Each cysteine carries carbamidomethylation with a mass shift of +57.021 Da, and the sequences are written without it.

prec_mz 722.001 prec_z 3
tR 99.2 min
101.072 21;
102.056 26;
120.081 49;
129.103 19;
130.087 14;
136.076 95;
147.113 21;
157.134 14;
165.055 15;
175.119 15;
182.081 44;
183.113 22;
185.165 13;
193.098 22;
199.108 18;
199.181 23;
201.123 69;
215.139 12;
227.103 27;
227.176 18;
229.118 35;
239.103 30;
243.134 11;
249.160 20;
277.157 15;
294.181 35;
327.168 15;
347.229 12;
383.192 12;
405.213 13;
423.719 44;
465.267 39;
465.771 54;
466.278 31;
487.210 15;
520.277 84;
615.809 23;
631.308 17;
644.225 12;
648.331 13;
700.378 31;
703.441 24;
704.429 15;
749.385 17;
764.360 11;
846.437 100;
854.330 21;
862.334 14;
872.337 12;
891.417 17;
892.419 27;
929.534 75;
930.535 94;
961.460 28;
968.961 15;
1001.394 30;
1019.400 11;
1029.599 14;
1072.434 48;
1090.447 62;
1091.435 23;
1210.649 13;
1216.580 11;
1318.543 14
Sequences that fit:
#1 EVFEDHDFAIDPTQPEFK (prob. 0.99)
Modifications: none
Chemical formula: C99H138N22O33
Calculated mass: 2162.9797 Da
Observed mass: 2162.981 Da
Order not fixed by the main ion series: E1-V2, F3-D7, P15-E16
Annotated peaks: 147.113 -> y1; 294.181 -> y2; 520.277 -> y4; 648.331 -> y5; 749.385 -> y6; 846.437 -> y7; 423.719 -> y7 2+; 961.460 -> y8; 229.118 -> b2; 872.337 -> b7; 1019.400 -> b8; 1090.447 -> b9; 1318.543 -> b11; 129.103 -> y1-H2O; 130.087 -> y1-NH3; 277.157 -> y2-NH3; 405.213 -> y3-H2O; 631.308 -> y5-NH3; 764.360 -> y13-NH3 2+; 854.330 -> b7-H2O; 1001.394 -> b8-H2O; 1072.434 -> b9-H2O; 102.056 -> a1; 201.123 -> a2; 199.108 -> internal-PT; 227.103 -> internal-PE; 327.168 -> internal-PTQ; 101.072 -> immonium Q; 120.081 -> immonium F

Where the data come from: The proteins were cleaved with trypsin. The fragmentation method was HCD.